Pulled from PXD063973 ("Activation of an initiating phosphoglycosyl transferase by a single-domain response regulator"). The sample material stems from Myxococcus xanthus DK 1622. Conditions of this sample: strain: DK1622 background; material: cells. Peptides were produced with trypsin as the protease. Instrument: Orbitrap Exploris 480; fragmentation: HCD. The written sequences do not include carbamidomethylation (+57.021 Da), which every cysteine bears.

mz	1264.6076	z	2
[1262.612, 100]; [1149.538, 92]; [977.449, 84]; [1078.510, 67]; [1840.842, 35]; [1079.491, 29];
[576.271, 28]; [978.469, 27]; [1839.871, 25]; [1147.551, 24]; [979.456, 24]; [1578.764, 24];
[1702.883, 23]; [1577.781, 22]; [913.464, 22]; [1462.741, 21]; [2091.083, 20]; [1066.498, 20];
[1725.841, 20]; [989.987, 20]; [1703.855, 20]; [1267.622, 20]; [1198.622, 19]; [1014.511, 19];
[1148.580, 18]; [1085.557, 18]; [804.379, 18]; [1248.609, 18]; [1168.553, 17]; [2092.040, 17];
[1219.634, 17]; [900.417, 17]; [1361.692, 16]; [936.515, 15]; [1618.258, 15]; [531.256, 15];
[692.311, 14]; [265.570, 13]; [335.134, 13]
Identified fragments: 1262.612 [y12], 1149.538 [y11], 977.449 [y9], 1078.510 [y10], 576.271 [b5], 1839.871 [y17], 1577.781 [y15], 913.464 [y9-CH4SO], 1462.741 [y14], 1198.622 [y12-CH4SO], 1014.511 [y10-CH4SO], 804.379 [b7], 1361.692 [y13]
Best match: IEEGFLDFDTVIATPDM[+15.9949]MGVVGR
Certainty: weak
Alternative assignments: IEEGFLDFDTVIATPDMM[+15.9949]GVVGR (weak)
Measured neutral mass: 2527.201 Da